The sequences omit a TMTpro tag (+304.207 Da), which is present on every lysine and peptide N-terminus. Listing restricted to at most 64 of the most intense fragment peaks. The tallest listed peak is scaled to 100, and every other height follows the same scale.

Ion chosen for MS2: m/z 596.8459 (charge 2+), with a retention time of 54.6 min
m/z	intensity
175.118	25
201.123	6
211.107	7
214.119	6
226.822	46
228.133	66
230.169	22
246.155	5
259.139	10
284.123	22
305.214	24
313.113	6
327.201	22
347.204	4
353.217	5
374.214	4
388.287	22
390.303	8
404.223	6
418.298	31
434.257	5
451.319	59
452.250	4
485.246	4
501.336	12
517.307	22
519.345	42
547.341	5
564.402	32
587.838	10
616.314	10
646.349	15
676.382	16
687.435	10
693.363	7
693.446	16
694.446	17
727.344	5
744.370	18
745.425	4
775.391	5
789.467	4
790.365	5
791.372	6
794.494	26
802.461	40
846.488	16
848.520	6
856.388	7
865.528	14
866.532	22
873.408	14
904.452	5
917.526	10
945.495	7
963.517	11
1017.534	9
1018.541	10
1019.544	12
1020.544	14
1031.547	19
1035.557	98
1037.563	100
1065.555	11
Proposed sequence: LQ[Deamidated]ELGATR
Confidence in the match: very high, 99%
Modified residues: deamidation on Q2
Chemical formula: C45[13C]7H90N12[15N]2O17
Monoisotopic mass: 1191.6784 Da
Precursor mass error: -1.0 ppm
Explained intensity: 23%
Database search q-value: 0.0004
Neutral mass: 1191.677 Da
Fragment ions: 175.118 y1, 347.204 y3, 404.223 y4, 517.307 y5, 646.349 y6, 775.391 y7, 418.298 b1, 547.341 b2, 676.382 b3, 789.467 b4, 846.488 b5, 917.526 b6, 259.139 y2-NH3, 390.303 a1, 519.345 a2, 587.838 precursor-H2O²⁺, 305.214 intact tag

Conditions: Proteins were cut into peptides with trypsin. Spectra were acquired on Orbitrap Fusion Lumos.